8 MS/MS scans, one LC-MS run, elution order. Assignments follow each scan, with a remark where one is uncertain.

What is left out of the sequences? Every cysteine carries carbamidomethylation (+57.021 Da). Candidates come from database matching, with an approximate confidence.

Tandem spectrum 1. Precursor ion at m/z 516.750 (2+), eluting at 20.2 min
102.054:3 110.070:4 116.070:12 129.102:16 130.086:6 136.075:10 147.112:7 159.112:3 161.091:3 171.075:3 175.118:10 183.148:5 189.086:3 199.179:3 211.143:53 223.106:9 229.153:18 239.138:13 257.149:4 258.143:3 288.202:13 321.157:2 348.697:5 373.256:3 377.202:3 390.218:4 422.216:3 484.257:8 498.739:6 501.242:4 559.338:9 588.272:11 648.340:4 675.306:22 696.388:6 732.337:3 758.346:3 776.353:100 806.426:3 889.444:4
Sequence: (ac)-TITSSYYR
Probability correct: 0.99
Marked peaks: 116.070 a1; 136.075 Imm-Y; 161.091 int(TS-CO); 171.075 int(TS-H2O); 175.118 y1; 189.086 int(TS); 229.153 a2; 239.138 b2-H2O; 257.149 b2; 321.157 y2-NH3; 501.242 y3; 588.272 y4; 675.306 y5; 758.346 y6-H2O; 776.353 y6; 889.444 y7

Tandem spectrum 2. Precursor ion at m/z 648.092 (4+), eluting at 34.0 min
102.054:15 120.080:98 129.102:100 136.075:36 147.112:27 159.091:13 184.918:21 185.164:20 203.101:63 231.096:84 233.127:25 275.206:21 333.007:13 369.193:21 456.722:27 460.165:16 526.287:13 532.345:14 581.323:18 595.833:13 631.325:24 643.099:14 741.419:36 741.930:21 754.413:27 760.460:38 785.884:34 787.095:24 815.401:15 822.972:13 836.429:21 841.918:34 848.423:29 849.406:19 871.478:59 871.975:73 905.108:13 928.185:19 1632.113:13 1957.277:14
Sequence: TEVKDFQPYFKGEIFLDEKKK
Probability correct: 0.90
Marked peaks: 102.054 Imm-E; 120.080 Imm-F; 129.102 y1-H2O; 136.075 Imm-Y; 147.112 y1; 203.101 a2; 231.096 b2; 275.206 y2; 532.345 y4; 581.323 y14 3+; 741.419 y12 2+; 760.460 y6; 787.095 y19 3+; 841.918 b14 2+; 848.423 b7; 871.478 y14 2+; 871.975 y14 2+ isotope

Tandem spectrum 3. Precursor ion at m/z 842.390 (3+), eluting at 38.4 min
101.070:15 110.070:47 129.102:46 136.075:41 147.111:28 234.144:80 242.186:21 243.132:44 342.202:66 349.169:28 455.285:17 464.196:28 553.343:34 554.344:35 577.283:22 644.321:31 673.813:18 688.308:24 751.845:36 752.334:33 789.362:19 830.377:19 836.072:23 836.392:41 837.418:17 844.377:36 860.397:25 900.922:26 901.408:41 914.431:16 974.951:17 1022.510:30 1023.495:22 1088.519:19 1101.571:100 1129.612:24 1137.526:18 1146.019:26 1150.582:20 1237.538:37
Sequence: TREYFYYVDHQGQLFLDDSK as its M+1 isotope
Probability correct: 0.90
Marked peaks: 101.070 Imm-Q; 110.070 Imm-H; 129.102 y1-H2O; 136.075 Imm-Y; 147.111 y1; 234.144 y2; 349.169 y3; 464.196 y4; 577.283 y5; 644.321 y11 2+; 751.845 b11 2+; 836.072 parent-H2O 3+; 836.392 parent-NH3 3+; 844.377 b13 2+; 860.397 b6; 900.922 b14 2+; 914.431 y15 2+; 1022.510 y9; 1088.519 b17 2+; 1137.526 b18-NH3 2+; 1146.019 b18 2+; 1150.582 y10; 1237.538 b9

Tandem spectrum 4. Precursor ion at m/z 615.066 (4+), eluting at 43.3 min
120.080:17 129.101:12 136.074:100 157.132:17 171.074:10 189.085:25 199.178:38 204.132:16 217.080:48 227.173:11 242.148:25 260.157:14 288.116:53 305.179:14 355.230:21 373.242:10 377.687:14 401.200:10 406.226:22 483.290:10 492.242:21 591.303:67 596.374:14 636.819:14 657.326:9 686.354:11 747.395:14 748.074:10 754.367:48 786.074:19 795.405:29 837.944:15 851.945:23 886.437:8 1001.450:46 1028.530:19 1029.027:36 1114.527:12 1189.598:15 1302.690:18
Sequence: TDAISEEKLREIFGLYGQTTGK as its M+1 isotope
Probability correct: 0.90
Marked peaks: 120.080 Imm-F; 129.101 y1-H2O; 136.074 Imm-Y; 189.085 a2; 204.132 y2; 217.080 b2; 288.116 b3; 305.179 y3; 377.687 y7 2+; 401.200 b4; 406.226 y4; 591.303 y6; 636.819 b11 2+; 747.395 y20 3+; 754.367 y7; 795.405 b14 2+; 851.945 b15 2+; 1028.530 y18 2+; 1029.027 y18 2+ isotope

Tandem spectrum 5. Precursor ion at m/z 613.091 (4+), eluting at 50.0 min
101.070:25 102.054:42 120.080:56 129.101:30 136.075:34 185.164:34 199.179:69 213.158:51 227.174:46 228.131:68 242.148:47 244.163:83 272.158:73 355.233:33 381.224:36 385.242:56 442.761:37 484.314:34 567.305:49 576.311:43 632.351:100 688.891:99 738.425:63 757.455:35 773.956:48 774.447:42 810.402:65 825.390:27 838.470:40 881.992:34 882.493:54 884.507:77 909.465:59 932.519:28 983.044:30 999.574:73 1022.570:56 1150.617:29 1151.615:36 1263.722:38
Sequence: TGIIVTTSEAVLLQLVADKDHPK as its M+1 isotope
Probability correct: 0.90
Marked peaks: 101.070 Imm-Q; 102.054 Imm-E; 129.101 y1-H2O; 185.164 int(IV-CO); 199.179 int(II-CO); 213.158 int(IV); 227.174 int(II); 242.148 int(LQ); 244.163 y2; 272.158 b3; 355.233 int(LLQ); 381.224 y3; 385.242 b4; 484.314 b5; 567.305 y10-NH3 2+; 632.351 y11 2+; 688.891 y12 2+; 738.425 y13 2+; 773.956 y14 2+; 810.402 y7; 838.470 y15 2+; 881.992 y16 2+; 882.493 y16 2+ isotope; 909.465 y8; 932.519 y17 2+; 983.044 y18 2+; 1022.570 y9; 1150.617 y10; 1151.615 b22 2+; 1263.722 y11

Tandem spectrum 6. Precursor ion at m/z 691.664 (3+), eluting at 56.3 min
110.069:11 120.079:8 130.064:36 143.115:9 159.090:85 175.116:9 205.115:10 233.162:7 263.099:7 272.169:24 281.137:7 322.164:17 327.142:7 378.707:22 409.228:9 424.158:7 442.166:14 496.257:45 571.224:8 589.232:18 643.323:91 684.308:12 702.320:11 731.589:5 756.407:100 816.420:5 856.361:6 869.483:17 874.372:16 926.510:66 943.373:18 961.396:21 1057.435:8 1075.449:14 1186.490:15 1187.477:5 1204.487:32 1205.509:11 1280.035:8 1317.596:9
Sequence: (ac)-FHDFLGDSWGILFSHPR
Probability correct: 0.99
Marked peaks: 110.069 Imm-H; 120.079 Imm-F; 159.090 Imm-W; 175.116 y1; 205.115 y3 2+; 263.099 int(DF); 272.169 y2; 322.164 y5 2+; 327.142 b2; 378.707 y6 2+; 409.228 y3; 424.158 b3-H2O; 442.166 b3; 496.257 y4; 571.224 b4-H2O; 589.232 b4; 643.323 y5; 684.308 b5-H2O; 702.320 b5; 756.407 y6; 816.420 y14 2+; 856.361 b7-H2O; 869.483 y7; 874.372 b7; 926.510 y8; 943.373 b8-H2O; 961.396 b8; 1186.490 b10-H2O; 1204.487 b10; 1317.596 b11

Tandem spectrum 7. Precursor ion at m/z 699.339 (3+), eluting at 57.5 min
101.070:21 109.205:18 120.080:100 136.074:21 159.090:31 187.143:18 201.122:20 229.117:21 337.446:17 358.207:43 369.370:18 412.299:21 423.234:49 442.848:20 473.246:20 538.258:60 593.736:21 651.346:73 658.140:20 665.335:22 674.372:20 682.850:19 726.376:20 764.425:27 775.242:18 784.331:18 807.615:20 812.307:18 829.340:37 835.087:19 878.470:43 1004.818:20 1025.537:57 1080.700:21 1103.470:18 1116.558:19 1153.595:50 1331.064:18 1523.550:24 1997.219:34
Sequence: LDDGWNQIQFNLLDFTR as its M+1 isotope
Probability correct: 0.85
Marked peaks: 101.070 Imm-Q; 120.080 Imm-F; 159.090 Imm-W; 201.122 a2; 229.117 b2; 423.234 y3; 538.258 y4; 651.346 y5; 764.425 y6; 812.307 b7-NH3; 829.340 b7; 878.470 y7; 1025.537 y8; 1153.595 y9

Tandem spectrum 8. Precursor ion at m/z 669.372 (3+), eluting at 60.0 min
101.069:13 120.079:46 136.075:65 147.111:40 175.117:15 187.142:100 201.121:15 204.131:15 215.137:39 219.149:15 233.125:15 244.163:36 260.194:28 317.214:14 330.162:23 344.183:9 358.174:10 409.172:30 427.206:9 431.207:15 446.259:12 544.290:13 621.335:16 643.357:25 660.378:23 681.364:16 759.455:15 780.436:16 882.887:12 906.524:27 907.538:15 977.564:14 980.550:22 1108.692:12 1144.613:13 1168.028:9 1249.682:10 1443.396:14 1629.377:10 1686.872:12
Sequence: TITDIVLN(deam)GTAFVTLEIGK
Probability correct: 0.50
Other possibilities: TITDIVLNGTAFVTLEIGK as its M+1 isotope (0.45)
The 1 Da shift has two readings: isotope or deamidation.
Marked peaks under the best match: 120.079 Imm-F; 147.111 y1; 187.142 a2; 201.121 int(VT); 204.131 y2; 215.137 b2; 317.214 y3; 330.162 int(ITD); 431.207 b4; 446.259 y4; 544.290 b5; 643.357 b6; 660.378 y6; 759.455 y7; 906.524 y8; 977.564 y9

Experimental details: The origin of the sample is Homo sapiens. The digesting enzyme was trypsin. Frag. method: HCD.